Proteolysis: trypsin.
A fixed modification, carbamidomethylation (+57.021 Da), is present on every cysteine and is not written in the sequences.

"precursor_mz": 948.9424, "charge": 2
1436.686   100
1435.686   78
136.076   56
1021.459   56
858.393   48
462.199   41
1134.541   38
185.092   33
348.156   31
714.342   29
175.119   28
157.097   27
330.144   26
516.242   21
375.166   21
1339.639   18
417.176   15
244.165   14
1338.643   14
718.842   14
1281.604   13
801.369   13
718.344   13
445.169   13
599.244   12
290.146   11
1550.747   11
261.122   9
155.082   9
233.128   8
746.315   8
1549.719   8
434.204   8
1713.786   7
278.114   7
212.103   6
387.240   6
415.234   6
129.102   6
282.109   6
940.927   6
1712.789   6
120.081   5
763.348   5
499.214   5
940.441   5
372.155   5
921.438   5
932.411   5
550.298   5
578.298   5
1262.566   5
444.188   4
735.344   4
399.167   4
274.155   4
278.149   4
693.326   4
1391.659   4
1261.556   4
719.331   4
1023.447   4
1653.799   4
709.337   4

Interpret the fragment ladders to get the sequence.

In neutral form, the 2+ precursor at m/z 948.9424 has a mass of 1895.870 Da.

The y series goes from the C-terminus, and its starting value is water plus a proton (19.018):
y1 175.119: +156.101 = R
y2 290.146: +115.027 = D
y4 516.242: +226.096 = perhaps E + P (order unknown)
y6 714.342: +198.100 = perhaps P + T (order unknown)
y7 801.369: +87.027 = S
y8 858.393: +57.024 = G
y9 1021.459: +163.066 = Y
y10 1134.541: +113.082 = L/I
y11 1281.604: +147.063 = F
y12 1338.643: +57.039 = G
y13 1435.686: +97.043 = P
y14 1549.719: +114.033 = N
y15 1712.789: +163.070 = Y
The gap from the last y ion to the whole peptide (MH+) is 184.09, which corresponds to perhaps P + S (order unknown)

We read the b series from the N-terminus, starting from a proton (1.007):
b2 185.092: +184.085 = perhaps P + S (order unknown)
b3 348.156: +163.064 = Y
b4 462.199: +114.043 = N
b(n) 763.348: +301.149 = a stretch that the mass alone does not identify

Result: <gap 184.085>YNPGFLYGS<gap 198.100><gap 226.096>DR, incomplete where a mass is shown. Each L may be isoleucine.

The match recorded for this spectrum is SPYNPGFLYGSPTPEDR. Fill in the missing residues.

SP weighs 184.085, for the gap of 184.085.
PT weighs 198.100, for the gap of 198.100.
PE weighs 226.095, for the gap of 226.096.
Its calculated mass is 1895.869 Da, and the precursor gives 1895.870.

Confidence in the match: 99%
Assignments:
- 120.081: imm(F)
- 136.076: imm(Y)
- 155.082: int(PG)
- 157.097: a2
- 175.119: y1
- 185.092: b2
- 212.103: int(NP)
- 233.128: int(PY-CO)
- 261.122: int(PY)
- 278.114: int(YN)
- 290.146: y2
- 330.144: b3-H2O
- 348.156: b3
- 375.166: int(PYN)
- 415.234: int(PGFL)
- 434.204: a4
- 444.188: b4-H2O
- 445.169: b4-NH3
- 462.199: b4
- 499.214: y4-NH3
- 516.242: y4
- 578.298: int(PGFLY)
- 599.244: b6-NH3
- 709.337: y13-H2O²⁺
- 714.342: y6
- 718.344: y13²⁺
- 718.842: y13²⁺ iso1
- 735.344: a7
- 746.315: b7-NH3
- 763.348: b7
- 801.369: y7
- 858.393: y8
- 1021.459: y9
- 1134.541: y10
- 1281.604: y11
- 1338.643: y12
- 1339.639: y12 iso1
- 1435.686: y13
- 1436.686: y13 iso1
- 1549.719: y14
- 1712.789: y15
- 1713.786: y15 iso1